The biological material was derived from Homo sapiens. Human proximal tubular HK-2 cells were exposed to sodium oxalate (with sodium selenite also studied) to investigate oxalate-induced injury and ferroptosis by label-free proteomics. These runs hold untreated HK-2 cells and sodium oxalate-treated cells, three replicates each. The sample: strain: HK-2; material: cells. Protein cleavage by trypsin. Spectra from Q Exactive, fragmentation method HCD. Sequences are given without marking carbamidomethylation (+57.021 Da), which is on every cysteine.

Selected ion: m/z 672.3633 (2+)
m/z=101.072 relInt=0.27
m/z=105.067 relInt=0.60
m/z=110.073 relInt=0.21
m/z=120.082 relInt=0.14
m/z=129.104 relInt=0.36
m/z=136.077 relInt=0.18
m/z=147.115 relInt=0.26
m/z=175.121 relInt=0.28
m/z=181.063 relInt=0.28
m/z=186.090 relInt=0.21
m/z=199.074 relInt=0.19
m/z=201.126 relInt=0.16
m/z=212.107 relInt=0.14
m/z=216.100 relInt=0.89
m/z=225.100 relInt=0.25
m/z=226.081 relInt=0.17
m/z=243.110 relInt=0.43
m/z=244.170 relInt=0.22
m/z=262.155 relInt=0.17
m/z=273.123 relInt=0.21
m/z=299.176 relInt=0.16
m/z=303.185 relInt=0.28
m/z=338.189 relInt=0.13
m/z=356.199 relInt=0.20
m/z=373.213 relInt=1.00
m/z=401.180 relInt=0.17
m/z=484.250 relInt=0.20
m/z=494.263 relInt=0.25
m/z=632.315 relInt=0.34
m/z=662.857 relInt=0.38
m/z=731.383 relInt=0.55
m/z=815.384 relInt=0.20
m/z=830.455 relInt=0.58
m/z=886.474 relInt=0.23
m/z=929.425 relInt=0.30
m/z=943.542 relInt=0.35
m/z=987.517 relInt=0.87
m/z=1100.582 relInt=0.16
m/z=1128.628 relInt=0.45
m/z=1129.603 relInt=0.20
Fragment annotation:
y1 147.115
y3 373.213
y5 632.315
y6 731.383
y7 830.455
y8 943.542
y10 1128.628
b2 216.100
b3 273.123
b4 401.180
y1-H2O 129.104
y4-NH3 484.250
b2-NH3 199.074
int GQL 299.176
Q immonium 101.072
Ranking: {"SQGQLVVMQPEK": 0.99}
Modified residues: none; Elemental formula: C57H98N16O19S; Calculated mass: 1342.6915 Da; Mass error: +15.3 ppm; Share of listed intensity explained: 48%; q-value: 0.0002; Neutral mass: 1342.712 Da; Cleavage: one end was not made by the enzyme; Order taken from the database: S1-Q2, M8-Q9, P10-E11